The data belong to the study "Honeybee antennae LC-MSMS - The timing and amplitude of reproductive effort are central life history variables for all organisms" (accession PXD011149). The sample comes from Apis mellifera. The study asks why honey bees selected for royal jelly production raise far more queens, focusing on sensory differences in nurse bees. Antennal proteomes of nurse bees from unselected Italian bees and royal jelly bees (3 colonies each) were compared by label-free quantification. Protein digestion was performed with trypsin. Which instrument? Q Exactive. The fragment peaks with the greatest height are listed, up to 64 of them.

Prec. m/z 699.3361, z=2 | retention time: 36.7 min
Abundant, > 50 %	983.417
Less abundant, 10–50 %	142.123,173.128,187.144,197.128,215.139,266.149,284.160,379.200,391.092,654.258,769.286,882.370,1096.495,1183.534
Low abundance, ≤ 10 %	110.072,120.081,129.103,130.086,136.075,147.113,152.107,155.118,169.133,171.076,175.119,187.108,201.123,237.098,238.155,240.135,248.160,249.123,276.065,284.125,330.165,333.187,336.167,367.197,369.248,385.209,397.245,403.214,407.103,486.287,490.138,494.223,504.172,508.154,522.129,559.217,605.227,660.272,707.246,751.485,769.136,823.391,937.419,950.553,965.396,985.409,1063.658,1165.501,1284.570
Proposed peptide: LTSITLDC(cam)DMTK (prob. 0.99)
PTMs: carbamidomethylation on C8; Chemical formula: C57H100N14O22S2; Calculated mass: 1396.6578 Da; Error: -0.1 ppm; Explained intensity: 78%; Cleavages seen: 11 of 11; Species: Apis mellifera
What each peak is: 983.417: y8, 769.286: y6, 284.160: b3-H2O, 882.370: y7, 187.144: a2, 1183.534: y10, 654.258: y5, 197.128: b2-H2O, 173.128: int SI-CO, 215.139: b2, 1096.495: y9, 391.092: int DC(cam)D, 379.200: y3, 129.103: y1-H2O, 494.223: y4, 276.065: int DC(cam), 248.160: y2, 147.113: y1, 201.123: int SI, 130.086: y1-NH3, 504.172: int LDC(cam)D, 330.165: int TLD, 1284.570: y11, 397.245: b4-H2O, 508.154: int C(cam)DMT, 407.103: int C(cam)DM, 522.129: int DC(cam)DM